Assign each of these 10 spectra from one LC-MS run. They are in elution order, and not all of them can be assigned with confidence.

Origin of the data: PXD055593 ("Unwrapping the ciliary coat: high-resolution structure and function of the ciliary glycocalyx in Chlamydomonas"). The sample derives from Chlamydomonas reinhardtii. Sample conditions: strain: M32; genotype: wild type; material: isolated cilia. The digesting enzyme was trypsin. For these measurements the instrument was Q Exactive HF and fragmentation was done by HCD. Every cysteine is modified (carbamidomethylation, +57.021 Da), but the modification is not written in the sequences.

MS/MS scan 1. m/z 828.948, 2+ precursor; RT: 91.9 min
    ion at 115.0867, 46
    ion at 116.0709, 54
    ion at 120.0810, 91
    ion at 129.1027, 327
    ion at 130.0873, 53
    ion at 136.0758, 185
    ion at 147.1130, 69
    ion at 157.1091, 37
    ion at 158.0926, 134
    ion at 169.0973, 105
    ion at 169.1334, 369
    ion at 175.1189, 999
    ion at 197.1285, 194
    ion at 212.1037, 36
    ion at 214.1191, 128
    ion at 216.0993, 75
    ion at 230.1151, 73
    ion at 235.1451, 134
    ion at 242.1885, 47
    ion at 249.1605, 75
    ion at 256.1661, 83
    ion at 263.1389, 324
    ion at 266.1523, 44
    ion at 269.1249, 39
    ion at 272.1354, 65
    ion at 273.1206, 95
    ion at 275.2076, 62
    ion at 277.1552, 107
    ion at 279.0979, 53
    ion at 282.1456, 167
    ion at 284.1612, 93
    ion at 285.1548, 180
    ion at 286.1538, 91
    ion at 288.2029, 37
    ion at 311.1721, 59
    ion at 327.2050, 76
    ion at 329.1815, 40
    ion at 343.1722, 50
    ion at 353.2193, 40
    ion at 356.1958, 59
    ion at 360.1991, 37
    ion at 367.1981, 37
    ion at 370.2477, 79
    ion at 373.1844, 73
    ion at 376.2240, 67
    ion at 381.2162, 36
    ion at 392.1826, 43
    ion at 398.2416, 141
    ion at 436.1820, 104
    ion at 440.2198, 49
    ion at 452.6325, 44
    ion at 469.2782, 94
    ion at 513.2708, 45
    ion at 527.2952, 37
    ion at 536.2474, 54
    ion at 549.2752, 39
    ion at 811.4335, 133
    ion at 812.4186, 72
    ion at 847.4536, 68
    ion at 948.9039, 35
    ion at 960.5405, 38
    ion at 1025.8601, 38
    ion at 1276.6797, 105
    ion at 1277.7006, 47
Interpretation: no confident match

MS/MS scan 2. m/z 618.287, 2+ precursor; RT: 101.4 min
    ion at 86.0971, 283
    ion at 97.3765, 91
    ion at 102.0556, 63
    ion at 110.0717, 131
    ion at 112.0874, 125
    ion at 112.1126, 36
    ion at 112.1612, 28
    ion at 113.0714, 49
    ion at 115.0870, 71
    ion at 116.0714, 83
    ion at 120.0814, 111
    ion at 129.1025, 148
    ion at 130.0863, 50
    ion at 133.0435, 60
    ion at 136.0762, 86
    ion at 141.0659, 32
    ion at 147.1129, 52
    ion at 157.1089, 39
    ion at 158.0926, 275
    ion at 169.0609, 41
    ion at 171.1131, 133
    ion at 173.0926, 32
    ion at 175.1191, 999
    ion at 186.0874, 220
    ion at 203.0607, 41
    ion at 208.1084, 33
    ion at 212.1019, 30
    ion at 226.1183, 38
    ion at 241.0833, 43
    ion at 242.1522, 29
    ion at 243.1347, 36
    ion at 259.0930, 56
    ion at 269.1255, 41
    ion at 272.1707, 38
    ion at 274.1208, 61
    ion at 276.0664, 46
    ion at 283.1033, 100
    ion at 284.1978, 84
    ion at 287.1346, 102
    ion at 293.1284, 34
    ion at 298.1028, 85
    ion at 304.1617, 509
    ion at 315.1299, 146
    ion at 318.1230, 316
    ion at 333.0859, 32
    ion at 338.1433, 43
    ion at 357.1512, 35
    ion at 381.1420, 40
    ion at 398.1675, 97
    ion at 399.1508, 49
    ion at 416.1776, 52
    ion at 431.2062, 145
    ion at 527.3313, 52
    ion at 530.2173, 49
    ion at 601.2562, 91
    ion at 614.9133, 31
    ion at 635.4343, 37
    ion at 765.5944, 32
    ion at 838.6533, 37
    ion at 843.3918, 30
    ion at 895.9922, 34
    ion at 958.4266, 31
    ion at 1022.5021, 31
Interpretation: no peptide assigned

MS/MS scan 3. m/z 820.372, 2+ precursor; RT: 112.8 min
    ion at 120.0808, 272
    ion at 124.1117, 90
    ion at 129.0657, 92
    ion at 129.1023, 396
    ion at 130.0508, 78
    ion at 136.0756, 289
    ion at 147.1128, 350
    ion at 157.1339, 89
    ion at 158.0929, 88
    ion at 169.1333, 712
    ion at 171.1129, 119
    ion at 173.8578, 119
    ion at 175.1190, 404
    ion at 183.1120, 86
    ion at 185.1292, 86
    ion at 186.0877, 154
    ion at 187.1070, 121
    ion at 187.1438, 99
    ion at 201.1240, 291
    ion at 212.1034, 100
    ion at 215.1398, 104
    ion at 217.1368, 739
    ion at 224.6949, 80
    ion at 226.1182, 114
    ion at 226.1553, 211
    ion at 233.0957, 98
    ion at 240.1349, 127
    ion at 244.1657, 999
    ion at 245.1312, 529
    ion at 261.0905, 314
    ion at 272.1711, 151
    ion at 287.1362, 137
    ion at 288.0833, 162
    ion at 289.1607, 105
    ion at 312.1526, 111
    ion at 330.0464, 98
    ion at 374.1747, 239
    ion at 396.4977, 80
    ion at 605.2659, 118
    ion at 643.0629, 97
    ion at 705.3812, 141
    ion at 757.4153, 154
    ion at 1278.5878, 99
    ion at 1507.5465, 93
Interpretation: LMEVTGQEFDMDPK
Match probability: 70%
Peaks accounted for: 147.1128: y1, 244.1657: y2, 605.2659: y5, 245.1312: b2, 374.1747: b3, 129.1023: y1-H2O, 226.1553: y2-H2O, 217.1368: a2, 287.1362: int(TGQ), 120.0808: imm(F)

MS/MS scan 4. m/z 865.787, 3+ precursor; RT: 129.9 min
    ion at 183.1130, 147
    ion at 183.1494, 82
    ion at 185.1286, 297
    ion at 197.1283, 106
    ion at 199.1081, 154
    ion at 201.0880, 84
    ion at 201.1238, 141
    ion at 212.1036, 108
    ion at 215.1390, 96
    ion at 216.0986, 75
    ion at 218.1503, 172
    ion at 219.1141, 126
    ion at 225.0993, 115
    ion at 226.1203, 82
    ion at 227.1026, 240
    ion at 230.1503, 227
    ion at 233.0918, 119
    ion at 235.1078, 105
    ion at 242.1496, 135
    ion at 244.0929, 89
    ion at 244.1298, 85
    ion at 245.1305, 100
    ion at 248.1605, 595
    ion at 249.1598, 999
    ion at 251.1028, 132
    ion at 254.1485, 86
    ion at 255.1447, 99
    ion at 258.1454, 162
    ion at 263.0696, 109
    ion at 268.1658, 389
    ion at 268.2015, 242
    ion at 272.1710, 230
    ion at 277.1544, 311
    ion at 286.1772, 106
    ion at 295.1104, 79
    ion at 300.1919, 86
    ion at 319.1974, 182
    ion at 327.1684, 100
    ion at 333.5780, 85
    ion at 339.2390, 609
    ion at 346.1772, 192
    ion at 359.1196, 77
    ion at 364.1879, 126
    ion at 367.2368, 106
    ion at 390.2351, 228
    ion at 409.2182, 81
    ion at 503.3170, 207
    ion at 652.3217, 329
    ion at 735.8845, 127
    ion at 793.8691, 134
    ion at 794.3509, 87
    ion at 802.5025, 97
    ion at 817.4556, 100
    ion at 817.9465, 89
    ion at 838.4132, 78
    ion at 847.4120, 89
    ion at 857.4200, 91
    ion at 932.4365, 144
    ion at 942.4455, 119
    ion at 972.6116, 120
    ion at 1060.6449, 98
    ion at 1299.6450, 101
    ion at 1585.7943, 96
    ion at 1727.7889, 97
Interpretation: LYSANEDKDTVYHSGISLVIAATK
Match probability: 90%
Monoisotopic mass: 2594.3228 Da
Bonds covered: 8 of 23
Species: Chlamydomonas reinhardtii
Peaks accounted for: 248.1605: y2, 319.1974: y3, 390.2351: y4, 503.3170: y5, 802.5025: y8, 972.6116: y10, 277.1544: b2, 364.1879: b3, 230.1503: y2-H2O, 346.1772: b3-H2O, 249.1598: a2, 226.1203: int(AAT-H2O), 244.1298: int(AAT), 258.1454: int(SGI), 300.1919: int(SLV), 359.1196: int(NED)

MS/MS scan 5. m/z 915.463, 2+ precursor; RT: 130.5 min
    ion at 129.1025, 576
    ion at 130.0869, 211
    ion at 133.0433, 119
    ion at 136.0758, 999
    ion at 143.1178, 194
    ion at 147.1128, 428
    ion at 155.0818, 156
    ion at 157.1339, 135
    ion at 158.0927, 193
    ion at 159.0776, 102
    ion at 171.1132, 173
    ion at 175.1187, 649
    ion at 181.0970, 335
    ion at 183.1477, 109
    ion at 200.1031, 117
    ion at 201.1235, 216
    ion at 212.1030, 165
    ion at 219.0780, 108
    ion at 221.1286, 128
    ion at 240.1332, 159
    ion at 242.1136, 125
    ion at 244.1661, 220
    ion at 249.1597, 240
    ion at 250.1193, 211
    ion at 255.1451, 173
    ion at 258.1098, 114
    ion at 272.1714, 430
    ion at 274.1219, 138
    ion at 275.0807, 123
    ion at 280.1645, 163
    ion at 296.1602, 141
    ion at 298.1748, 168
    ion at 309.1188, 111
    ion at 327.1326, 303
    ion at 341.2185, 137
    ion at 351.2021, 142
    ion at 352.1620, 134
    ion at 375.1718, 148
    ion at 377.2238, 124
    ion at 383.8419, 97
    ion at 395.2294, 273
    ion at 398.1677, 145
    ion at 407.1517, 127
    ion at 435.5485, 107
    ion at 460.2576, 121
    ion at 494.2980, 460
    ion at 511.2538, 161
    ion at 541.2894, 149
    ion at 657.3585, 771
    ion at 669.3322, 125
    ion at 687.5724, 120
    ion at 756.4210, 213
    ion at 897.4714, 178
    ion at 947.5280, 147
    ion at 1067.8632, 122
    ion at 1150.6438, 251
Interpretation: no confident match

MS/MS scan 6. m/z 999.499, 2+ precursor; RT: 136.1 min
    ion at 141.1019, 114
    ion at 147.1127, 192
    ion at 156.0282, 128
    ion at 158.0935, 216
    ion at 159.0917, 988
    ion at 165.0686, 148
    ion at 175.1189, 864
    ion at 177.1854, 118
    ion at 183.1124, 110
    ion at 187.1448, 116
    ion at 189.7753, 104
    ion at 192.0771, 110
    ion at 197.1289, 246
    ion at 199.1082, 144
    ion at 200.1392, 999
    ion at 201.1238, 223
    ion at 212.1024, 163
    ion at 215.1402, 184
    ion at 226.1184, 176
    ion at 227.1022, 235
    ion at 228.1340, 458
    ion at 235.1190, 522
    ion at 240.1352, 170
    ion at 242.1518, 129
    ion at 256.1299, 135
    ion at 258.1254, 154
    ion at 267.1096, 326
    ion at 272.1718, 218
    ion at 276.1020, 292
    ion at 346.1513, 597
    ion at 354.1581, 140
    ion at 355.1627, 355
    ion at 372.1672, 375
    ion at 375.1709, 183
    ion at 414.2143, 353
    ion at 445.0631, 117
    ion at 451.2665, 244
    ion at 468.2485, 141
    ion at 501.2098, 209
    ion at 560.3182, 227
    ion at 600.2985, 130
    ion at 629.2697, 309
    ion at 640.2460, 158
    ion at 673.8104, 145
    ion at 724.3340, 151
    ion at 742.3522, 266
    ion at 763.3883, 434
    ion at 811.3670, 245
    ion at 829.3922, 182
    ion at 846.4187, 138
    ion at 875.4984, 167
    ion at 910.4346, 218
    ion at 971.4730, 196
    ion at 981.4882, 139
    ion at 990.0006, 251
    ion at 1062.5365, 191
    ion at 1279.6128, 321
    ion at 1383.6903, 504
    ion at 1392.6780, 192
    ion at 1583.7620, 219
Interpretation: no confident match

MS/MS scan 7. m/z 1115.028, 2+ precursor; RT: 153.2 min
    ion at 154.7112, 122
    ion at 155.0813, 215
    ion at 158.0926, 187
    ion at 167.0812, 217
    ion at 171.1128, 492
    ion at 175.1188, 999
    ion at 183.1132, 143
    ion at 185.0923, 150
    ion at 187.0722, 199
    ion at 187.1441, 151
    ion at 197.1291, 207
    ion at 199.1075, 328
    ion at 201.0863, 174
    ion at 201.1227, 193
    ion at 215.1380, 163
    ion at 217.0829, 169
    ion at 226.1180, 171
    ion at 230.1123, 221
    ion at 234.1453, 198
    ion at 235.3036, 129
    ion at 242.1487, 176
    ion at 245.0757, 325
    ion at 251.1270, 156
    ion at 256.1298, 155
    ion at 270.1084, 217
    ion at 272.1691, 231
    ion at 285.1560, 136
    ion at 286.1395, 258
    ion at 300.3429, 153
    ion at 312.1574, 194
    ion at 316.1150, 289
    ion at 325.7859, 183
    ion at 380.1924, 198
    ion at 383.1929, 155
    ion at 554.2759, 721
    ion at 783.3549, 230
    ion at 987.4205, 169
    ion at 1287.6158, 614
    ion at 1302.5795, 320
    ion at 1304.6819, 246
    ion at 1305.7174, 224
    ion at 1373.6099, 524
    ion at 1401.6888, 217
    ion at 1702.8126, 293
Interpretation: VADELTGAVAGLAYDNDTFMR
Match probability: 90%
Monoisotopic mass: 2228.0419 Da
Bonds covered: 6 of 20
Species: Chlamydomonas reinhardtii
Peaks accounted for: 175.1188: y1, 554.2759: y4, 1302.5795: y11, 1373.6099: y12, 171.1128: b2, 286.1395: b3, 158.0926: y1-NH3, 230.1123: int(TGA), 242.1487: int(AVA), 316.1150: int(ADE)

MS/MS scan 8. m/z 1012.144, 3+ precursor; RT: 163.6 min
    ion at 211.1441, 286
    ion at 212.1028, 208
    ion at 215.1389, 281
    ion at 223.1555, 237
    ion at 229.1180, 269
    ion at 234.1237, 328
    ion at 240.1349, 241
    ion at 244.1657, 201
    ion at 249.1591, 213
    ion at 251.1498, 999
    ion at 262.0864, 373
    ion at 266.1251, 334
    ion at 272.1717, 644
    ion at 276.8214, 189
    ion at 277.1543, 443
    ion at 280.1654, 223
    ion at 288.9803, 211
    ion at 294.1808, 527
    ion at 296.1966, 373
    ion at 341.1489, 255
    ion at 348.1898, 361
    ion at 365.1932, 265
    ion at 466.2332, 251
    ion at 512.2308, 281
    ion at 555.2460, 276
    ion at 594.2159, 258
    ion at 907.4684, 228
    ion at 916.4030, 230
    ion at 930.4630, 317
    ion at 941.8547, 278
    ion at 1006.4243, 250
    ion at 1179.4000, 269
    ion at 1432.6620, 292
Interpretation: LHNM(+15.99)VPDNVEVIHQIATTYDMMGDFK
Match probability: 50%
Not ruled out: LHNMVPDNVEVIHQIATTYDM(+15.99)MGDFK, 5%
The doubt is over which residue is modified.
Peaks accounted for (top candidate): 294.1808: y2, 466.2332: y4, 251.1498: b2, 365.1932: b3, 512.2308: b4, 277.1543: y2-NH3, 223.1555: a2

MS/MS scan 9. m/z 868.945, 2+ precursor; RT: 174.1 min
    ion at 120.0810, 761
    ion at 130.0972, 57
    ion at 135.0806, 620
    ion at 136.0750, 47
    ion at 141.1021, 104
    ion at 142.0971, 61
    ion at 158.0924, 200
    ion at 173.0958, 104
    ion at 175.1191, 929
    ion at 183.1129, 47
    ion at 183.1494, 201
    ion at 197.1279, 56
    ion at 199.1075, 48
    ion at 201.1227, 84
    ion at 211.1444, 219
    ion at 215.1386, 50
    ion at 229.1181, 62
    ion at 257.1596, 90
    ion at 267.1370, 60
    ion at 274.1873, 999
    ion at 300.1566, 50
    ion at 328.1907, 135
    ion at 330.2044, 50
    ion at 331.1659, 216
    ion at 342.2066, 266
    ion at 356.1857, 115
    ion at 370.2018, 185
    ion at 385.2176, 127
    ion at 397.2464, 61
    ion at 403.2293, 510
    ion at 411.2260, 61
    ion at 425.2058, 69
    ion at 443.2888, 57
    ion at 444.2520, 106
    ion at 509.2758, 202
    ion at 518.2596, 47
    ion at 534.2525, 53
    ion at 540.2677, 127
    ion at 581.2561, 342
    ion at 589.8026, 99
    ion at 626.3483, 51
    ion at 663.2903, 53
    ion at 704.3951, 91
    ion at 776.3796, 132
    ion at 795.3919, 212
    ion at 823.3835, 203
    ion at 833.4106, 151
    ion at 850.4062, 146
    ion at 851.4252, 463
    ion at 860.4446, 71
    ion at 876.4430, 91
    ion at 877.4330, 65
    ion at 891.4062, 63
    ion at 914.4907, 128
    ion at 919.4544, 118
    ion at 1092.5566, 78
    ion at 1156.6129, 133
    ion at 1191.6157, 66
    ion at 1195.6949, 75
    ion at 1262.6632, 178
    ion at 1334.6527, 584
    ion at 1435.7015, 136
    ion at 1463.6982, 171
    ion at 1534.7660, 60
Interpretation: KTKDFEQQLTDIDR
Match probability: 30%
Peaks accounted for: 175.1191: y1, 403.2293: y3, 518.2596: y4, 860.4446: y7, 877.4330: b7, 1334.6527: b11, 158.0924: y1-NH3, 385.2176: y3-H2O, 120.0810: imm(F)

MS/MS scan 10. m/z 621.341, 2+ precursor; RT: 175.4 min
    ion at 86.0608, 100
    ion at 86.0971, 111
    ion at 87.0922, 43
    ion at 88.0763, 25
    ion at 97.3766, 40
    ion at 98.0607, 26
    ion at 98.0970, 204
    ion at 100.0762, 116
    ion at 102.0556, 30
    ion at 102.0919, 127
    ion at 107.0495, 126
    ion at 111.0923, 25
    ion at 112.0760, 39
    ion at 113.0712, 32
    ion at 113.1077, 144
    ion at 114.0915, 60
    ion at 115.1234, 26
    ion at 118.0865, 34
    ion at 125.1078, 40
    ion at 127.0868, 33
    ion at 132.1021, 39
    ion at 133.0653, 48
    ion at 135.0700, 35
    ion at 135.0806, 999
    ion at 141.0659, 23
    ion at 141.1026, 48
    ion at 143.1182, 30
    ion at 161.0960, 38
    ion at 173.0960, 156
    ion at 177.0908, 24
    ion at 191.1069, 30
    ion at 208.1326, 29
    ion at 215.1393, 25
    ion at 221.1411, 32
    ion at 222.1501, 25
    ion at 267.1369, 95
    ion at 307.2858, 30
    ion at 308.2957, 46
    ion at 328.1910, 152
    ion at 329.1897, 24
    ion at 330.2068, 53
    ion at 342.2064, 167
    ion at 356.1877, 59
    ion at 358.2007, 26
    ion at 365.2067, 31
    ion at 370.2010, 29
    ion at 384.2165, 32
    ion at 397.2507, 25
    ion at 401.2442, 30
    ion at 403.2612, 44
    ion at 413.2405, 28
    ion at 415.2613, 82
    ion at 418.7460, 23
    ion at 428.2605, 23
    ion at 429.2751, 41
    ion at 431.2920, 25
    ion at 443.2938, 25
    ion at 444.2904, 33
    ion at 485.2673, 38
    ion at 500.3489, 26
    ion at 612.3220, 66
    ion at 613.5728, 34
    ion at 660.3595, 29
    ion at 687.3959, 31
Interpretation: no confident match